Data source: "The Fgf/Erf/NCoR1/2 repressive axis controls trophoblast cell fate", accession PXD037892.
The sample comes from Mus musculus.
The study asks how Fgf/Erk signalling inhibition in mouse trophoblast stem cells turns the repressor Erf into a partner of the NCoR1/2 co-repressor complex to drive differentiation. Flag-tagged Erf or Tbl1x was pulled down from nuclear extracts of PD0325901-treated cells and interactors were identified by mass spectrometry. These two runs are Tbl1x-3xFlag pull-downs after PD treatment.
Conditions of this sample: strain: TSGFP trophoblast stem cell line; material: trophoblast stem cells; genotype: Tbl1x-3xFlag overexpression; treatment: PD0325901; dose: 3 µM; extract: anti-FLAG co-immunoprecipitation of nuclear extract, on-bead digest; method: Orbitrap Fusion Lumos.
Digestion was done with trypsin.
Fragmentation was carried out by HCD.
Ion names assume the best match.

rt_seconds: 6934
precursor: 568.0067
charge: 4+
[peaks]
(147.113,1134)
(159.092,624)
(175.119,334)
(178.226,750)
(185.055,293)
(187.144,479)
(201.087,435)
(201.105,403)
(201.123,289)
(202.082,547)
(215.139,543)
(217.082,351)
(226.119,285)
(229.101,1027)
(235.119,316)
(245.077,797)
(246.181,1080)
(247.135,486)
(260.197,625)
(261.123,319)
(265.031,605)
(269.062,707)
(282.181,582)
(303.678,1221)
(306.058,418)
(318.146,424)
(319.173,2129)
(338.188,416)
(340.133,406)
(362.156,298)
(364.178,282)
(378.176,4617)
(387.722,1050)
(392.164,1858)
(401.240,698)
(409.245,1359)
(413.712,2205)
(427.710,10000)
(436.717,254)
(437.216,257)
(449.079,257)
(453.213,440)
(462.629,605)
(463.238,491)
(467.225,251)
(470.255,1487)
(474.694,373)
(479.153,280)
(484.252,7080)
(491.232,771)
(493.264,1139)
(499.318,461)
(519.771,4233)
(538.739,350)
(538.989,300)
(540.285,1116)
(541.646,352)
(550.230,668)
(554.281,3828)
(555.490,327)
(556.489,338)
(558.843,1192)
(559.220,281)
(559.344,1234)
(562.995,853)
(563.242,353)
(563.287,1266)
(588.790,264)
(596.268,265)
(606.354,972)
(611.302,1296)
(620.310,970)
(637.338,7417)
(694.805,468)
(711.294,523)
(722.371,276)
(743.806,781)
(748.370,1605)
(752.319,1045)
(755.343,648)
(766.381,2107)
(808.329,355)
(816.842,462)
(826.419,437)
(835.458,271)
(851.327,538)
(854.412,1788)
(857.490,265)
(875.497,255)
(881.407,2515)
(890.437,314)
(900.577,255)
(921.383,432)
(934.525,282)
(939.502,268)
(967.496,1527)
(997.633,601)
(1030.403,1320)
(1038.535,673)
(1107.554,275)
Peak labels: 147.113 [y1], 246.181 [y2], 409.245 [y3], 540.285 [y4], 637.338 [y5], 319.173 [y5^2+], 766.381 [y6], 881.407 [y7], 1030.403 [y8], 493.264 [b4], 247.135 [b4^2+], 303.678 [b5^2+], 755.343 [b6], 378.176 [b6^2+], 854.412 [b7], 427.710 [b7^2+], 967.496 [b8], 484.252 [b8^2+], 1038.535 [b9], 519.771 [b9^2+], 563.287 [b10^2+], 620.310 [b11^2+], 694.805 [b12^2+], 752.319 [b13^2+], 816.842 [b14^2+], 748.370 [y6-18], 1107.554 [b10-18], 554.281 [b10-18^2+], 611.302 [b11-18^2+], 743.806 [b13-17^2+], 808.329 [b14-17^2+], 826.419 [a7], 939.502 [a8], 201.105 [int. PM-28], 202.082 [int. SN], 217.082 [int. DE-28], 229.101 [int. PM], 245.077 [int. DE], 265.031 [int. C(+45.99)D], 362.156 [int. LC(+45.99)V], 392.164 [int. PMY], 491.232 [int. PMYV]
Putative peptide: RQAHLC(+45.99)VLASNC(+45.99)DEPMYVK, probability 99%
Backbone bonds with an ion: 15 of 18
Protein match: Small ribosomal subunit protein eS12 (Rps12, P63323)
Protein positions: 45-63
Protein's organism: Mus musculus
Residues the ladder does not order: R1-H4